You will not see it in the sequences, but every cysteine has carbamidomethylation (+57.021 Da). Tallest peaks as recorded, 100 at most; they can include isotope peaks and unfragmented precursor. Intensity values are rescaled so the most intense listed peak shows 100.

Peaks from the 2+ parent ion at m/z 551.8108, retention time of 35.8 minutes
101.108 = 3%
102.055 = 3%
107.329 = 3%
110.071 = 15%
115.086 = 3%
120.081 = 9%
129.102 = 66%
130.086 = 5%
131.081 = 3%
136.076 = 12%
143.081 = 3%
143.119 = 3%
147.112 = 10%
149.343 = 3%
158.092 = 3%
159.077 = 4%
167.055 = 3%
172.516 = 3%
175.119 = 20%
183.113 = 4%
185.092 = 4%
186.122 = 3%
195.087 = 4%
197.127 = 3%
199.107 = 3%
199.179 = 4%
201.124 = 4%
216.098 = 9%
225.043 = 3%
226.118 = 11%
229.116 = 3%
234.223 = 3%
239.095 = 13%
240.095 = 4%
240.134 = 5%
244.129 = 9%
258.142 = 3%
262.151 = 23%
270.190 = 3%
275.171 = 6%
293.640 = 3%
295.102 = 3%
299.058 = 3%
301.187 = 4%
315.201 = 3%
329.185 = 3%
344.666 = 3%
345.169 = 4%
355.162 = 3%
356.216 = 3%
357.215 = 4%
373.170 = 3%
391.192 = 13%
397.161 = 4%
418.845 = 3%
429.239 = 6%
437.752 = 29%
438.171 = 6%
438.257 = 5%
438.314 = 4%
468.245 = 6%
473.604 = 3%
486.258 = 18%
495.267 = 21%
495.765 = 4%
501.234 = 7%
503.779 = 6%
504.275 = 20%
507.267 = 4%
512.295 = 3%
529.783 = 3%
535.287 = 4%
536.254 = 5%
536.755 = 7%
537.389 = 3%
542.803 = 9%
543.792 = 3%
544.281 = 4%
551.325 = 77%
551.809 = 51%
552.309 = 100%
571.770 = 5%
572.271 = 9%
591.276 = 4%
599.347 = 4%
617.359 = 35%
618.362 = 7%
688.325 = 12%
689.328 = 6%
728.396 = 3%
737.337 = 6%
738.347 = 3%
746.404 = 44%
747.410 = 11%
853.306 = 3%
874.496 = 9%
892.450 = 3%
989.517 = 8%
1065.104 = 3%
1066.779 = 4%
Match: LDKELIESR [99%]
PTMs: none | Molecular formula: C47H83N13O17 | Theoretical neutral mass: 1101.6030 Da | Error: +3.7 ppm | Intensity explained: 42% | Bonds covered: 8 of 8 | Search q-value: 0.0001 | Residues the ladder does not order: none
What each peak is: y(1) 175.119, y(2) 262.151, y(3) 391.192, y(4) 504.275, y(5) 617.359, y(6) 746.404, y(7) 874.496, y(7)^2 437.752, y(8) 989.517, y(8)^2 495.267, b(2) 229.116, b(3) 357.215, b(4) 486.258, b(5) 599.347, y(1)-17 158.092, y(4)-17^2 244.129, y(6)-18 728.396, y(7)-17^2 429.239, b(4)-18 468.245, a(2) 201.124, p-18^2 542.803, p^2 551.809, internal KE-18 240.134, internal KE 258.142, internal DKE-18 355.162, internal ELI 356.216, internal DKE 373.170, imm(K) 101.108, imm(E) 102.055, y(7)^2 M+1 438.257, y(8)^2 M+1 495.765, y(5) M+1 618.362, y(6) M+1 747.410

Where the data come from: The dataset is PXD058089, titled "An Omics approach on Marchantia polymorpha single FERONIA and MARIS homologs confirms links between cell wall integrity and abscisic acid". The sample was prepared from Marchantia polymorpha. Sample details: run type: fraction series; material: thallus with rhizoids; pooled conditions: Tak-1, Tak-2, Mpfer-1, Mpmri-1; extract: strong cation exchange fractionation; fraction: SCX fraction 8. Peptides were produced with trypsin as the protease. Spectra were recorded on Q Exactive Plus using HCD fragmentation.